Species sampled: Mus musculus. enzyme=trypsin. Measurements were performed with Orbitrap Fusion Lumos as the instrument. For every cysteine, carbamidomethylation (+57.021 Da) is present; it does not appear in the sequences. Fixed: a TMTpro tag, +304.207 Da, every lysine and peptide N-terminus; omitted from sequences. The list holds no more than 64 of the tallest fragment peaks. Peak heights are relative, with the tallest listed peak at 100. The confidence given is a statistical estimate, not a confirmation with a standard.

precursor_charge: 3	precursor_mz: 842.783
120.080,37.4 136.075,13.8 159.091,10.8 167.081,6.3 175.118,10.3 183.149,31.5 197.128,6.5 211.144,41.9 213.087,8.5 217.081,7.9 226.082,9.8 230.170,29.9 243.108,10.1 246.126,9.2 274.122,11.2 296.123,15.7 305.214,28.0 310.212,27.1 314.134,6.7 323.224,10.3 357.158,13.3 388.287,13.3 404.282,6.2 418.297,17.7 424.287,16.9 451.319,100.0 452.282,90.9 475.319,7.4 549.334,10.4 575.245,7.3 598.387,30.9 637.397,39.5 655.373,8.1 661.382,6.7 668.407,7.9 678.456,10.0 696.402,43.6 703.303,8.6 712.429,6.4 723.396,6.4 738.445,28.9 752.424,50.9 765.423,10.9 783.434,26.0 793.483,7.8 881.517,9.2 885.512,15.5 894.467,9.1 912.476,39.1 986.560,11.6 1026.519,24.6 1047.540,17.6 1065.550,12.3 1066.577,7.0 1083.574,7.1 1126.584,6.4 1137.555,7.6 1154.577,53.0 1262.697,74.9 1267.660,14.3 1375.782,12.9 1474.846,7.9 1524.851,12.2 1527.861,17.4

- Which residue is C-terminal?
  Lysine (K).

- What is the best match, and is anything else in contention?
    FPFSENQICLTFTWK: very strong

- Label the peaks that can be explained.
  120.080 imm(F), 159.091 imm(W), 217.081 internal-SE, 243.108 internal-NQ, 246.126 internal-IC-CO, 274.122 internal-IC, 305.214 whole tag, 424.287 a1+, 451.319 y1+, 452.282 b1+, 549.334 b2+, 575.245 internal-PFSEN, 637.397 y2+, 668.407 a3+, 696.402 b3+, 703.303 internal-PFSENQ, 738.445 y3+, 765.423 b4-H2O+, 783.434 b4+, 885.512 y4+, 894.467 b5-H2O+, 912.476 b5+, 986.560 y5+, 1026.519 b6+, 1126.584 a7+, 1137.555 b7-NH3+, 1154.577 b7+, 1267.660 b8+

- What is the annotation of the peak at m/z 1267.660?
  m/z: 1267.660 | Ion: b8+ | Description: the first 8 residues (FPFSENQI), charge 1+

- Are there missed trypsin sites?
  There are none.

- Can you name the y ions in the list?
  y1, y2, y3, y4 and y5.